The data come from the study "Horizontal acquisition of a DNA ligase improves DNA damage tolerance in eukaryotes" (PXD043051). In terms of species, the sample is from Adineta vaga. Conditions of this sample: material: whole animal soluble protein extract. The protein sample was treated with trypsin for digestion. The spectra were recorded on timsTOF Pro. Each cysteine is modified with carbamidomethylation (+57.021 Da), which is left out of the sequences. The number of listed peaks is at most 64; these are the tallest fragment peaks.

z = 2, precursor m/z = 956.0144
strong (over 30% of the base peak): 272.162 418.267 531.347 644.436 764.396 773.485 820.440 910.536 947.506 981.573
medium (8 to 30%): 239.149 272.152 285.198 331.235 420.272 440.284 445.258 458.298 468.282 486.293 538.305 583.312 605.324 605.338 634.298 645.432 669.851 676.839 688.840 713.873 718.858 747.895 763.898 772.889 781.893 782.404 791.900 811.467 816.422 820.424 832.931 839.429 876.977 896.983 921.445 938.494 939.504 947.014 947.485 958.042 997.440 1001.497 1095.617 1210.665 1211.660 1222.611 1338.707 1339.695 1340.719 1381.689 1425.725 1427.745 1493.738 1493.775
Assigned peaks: {"y3 +LAK": 331.24, "y4 +S": 418.27, "y5 +I": 531.35, "y6 +I": 644.44, "y7 +E": 773.49, "y8 +H": 910.54, "y9 +A": 981.57, "y10 +N": 1095.62, "y11^2 +N": 605.34, "y12 +E": 1338.71, "y12^2": 669.85, "y13 +S": 1425.73, "y14^2 +T": 763.90, "y15^2 +L": 820.44, "y16^2 +I": 876.98, "b3 +TGI": 272.16, "b5 +LT": 486.29, "b8 +SEN": 816.42, "b10 +NA": 1001.50, "b12^2 +HE": 634.30, "b14 +II": 1493.78, "y17-NH3^2": 896.98, "b5-H2O": 468.28, "b15-H2O^2": 781.89, "a5": 458.30, "precursor-H2O^2": 947.01, "precursor-NH3^2": 947.51}
Match: TGILTSENNAHEIISLAK, probability 99%
Calculated mass: 1910.0109 Da; Matched intensity: 62%; Backbone bonds with an ion: 14 of 17; Measured neutral mass: 1910.014 Da; Residues the ladder does not order: T1-G2, L16-K18